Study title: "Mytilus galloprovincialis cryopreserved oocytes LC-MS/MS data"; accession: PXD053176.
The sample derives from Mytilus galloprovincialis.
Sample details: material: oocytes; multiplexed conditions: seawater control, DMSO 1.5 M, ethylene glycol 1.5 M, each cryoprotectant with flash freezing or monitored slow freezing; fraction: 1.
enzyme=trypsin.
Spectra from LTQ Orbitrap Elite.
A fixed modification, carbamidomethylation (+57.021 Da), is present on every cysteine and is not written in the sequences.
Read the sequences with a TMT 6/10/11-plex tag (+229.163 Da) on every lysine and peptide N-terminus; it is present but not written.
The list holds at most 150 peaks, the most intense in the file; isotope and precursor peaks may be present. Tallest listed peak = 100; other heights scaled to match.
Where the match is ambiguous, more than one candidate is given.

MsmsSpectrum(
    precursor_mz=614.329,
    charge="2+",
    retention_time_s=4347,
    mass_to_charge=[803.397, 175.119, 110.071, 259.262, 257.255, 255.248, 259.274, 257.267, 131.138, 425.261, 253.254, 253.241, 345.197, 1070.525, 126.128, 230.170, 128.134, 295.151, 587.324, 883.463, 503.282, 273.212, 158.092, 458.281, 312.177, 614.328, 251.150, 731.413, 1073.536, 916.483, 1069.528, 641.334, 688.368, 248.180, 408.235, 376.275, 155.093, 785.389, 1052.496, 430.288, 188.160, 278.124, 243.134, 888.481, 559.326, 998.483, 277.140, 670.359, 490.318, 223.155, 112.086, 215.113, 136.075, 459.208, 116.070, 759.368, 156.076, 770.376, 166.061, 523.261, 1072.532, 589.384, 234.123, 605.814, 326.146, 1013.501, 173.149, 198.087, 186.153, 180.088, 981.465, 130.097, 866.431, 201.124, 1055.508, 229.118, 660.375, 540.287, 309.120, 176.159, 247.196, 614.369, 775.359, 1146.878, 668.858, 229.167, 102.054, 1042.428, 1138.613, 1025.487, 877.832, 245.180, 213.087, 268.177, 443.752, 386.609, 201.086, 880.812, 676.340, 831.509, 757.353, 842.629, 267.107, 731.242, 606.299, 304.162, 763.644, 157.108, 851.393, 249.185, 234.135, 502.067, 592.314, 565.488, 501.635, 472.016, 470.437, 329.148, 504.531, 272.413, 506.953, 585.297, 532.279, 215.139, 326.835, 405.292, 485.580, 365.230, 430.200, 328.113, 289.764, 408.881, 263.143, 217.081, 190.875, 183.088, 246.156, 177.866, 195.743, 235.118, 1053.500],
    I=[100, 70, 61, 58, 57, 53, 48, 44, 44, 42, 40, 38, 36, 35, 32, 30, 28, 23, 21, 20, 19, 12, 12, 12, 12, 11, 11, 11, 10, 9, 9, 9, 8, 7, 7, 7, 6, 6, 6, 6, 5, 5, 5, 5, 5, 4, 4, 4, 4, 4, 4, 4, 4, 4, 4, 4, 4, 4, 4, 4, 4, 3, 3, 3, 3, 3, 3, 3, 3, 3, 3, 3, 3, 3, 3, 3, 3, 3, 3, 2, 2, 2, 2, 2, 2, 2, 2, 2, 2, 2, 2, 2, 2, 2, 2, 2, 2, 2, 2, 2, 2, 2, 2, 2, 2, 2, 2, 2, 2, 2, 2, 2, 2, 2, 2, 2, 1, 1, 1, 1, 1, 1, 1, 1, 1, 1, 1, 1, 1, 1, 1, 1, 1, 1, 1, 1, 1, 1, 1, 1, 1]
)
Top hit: DLETDLHR
Estimated confidence: 99%
Also possible: -
Matched intensity: 51%
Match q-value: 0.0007
Taxon: Mytilus galloprovincialis
Neutral mass: 1226.643 Da
Fragment matches:
  175.119 y1
  312.177 y2
  425.261 y3
  540.287 y4
  641.334 y5
  770.376 y6
  883.463 y7
  345.197 b1
  458.281 b2
  587.324 b3
  688.368 b4
  803.397 b5
  916.483 b6
  157.108 y1-H2O
  158.092 y1-NH3
  295.151 y2-NH3
  408.235 y3-NH3
  523.261 y4-NH3
  866.431 y7-NH3
  670.359 b4-H2O
  785.389 b5-H2O
  430.288 a2
  559.326 a3
  660.375 a4
  888.481 a6
  605.814 parent-NH3^2
  614.328 parent^2
  201.124 int(DL-CO)
  215.139 int(LE-CO)
  217.081 int(TD)
  223.155 int(LH-CO)
  229.118 int(DL)
  243.134 int(LE)
  251.150 int(LH)
  459.208 int(LETD)
  102.054 Imm-E
  110.071 Imm-H
  112.086 Imm-R-NH3
  230.170 whole tag
  126.128 reporter
  128.134 reporter
  131.138 reporter